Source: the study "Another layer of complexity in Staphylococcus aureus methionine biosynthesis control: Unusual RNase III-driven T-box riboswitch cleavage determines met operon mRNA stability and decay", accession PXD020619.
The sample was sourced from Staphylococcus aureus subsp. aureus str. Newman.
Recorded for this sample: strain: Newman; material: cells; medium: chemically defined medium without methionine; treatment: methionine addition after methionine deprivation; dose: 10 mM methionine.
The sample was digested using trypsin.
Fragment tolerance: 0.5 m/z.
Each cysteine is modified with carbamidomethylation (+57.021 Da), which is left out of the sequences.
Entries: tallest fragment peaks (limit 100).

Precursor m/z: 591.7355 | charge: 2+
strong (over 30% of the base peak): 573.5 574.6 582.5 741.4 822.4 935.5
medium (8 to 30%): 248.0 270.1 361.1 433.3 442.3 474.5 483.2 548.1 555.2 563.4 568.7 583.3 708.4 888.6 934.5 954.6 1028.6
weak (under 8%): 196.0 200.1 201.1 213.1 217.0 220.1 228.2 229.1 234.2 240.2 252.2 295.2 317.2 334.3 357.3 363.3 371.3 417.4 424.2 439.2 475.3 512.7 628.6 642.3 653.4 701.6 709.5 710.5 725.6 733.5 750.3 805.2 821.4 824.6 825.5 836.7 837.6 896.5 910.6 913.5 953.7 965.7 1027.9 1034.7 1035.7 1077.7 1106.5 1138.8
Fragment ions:
270.1 → y2 +DK(+8)
433.3 → y3 +Y
708.4 → y5 +DC
822.4 → y6 +N
935.5 → y7 +L
248.0 → b2 +SC
361.1 → b3 +L
475.3 → b4 +N
750.3 → b6 +DC
913.5 → b7 +Y
1028.6 → b8 +D
896.5 → b7-17
582.5 → precursor-18^2+
709.5 → y5 13C
Interpretation: SCLNDCYDK(+8) (confidence 99%)
Mods: a heavy SILAC label on K9 | Chemical formula: C40[13C]6H71N11[15N]2O19S2 | Calculated mass: 1181.4573 Da | Bonds covered: 6 of 8 | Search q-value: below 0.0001 | Protein: 6-phosphogluconate dehydrogenase, decarboxylating (NWMN_2201, A0A0H3KID5) | Position in protein: 167-175 | Species: Staphylococcus aureus | Precursor neutral mass: 1181.456 Da | Residues the ladder does not order: S1-C2, D5-C6